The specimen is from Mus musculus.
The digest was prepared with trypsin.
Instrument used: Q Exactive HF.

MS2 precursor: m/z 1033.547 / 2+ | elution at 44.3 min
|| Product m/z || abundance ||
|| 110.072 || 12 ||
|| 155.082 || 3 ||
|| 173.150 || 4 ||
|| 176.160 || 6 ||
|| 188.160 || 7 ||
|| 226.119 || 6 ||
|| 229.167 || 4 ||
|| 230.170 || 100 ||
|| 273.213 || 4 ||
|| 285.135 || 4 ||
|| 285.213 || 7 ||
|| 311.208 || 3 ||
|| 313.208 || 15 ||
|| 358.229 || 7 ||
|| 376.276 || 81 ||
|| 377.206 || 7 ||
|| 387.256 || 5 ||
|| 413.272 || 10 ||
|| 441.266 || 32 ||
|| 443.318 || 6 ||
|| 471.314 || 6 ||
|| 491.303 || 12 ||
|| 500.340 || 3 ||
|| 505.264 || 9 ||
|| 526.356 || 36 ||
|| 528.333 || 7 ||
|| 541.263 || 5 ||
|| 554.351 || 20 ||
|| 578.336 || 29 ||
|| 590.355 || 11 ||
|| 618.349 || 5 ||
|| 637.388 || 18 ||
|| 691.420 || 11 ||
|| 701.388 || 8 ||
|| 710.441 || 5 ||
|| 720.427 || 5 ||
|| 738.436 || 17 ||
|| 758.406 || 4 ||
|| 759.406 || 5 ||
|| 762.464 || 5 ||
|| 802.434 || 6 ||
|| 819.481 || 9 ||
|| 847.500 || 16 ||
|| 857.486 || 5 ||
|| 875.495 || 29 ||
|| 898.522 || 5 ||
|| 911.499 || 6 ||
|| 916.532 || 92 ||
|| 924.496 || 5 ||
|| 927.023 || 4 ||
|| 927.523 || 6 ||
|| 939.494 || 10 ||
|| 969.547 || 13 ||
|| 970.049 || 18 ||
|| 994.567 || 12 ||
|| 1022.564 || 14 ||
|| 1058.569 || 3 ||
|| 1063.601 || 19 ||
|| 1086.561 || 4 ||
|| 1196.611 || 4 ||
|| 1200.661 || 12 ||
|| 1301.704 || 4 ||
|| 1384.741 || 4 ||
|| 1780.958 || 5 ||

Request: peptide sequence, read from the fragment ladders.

Precursor m/z = 1033.547, charge = 2+, neutral mass = 2065.079 Da.

y-ion ladder, read starting at the C-terminus, from H2O plus a proton (19.018):
y1 376.276: +357.258 = K(+229.16)
y2 491.303: +115.027 = D
y3 578.336: +87.033 = S
y4 691.420: +113.084 = L/I
y5 762.464: +71.044 = A
y6 819.481: +57.017 = G
y7 916.532: +97.051 = P
y8 1063.601: +147.069 = F
y9 1200.661: +137.060 = H
y10 1301.704: +101.043 = T
What is left from the last y ion to MH+: 764.38 = an unread stretch

Reading the b ions from the N-terminus, with a proton (1.007) as the start:
b1 377.206: +376.199 = M(+15.99) with the terminal +229.16
b2 505.264: +128.058 = Q
b3 618.349: +113.085 = L/I

Across the two ladders, b 618.349 to the complement of y 1301.704: 147.04 = M(+15.99)

[TMT6plex]-M[Oxidation]QIM[Oxidation]THFPGAISDK[TMT6plex], calculated mass 2065.074 Da, is the peptide that was matched. Caveat: nothing in these steps tells L from I.

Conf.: confident, 99%
Assignments:
110.07  imm H
226.12  internal PGA
230.17  cleaved tag
376.28  y1
377.21  b1
441.27  b2-CH4SO
491.30  y2
505.26  b2
541.26  internal PGAISD
554.35  b3-CH4SO
578.34  y3
590.36  a3
618.35  b3
691.42  y4
701.39  b4-CH4SO
762.46  y5
802.43  b5-CH4SO
819.48  y6
898.52  y7-H2O
916.53  y7
939.49  b6-CH4SO
1063.60  y8
1086.56  b7-CH4SO
1200.66  y9
1301.70  y10
1384.74  y11-CH4SO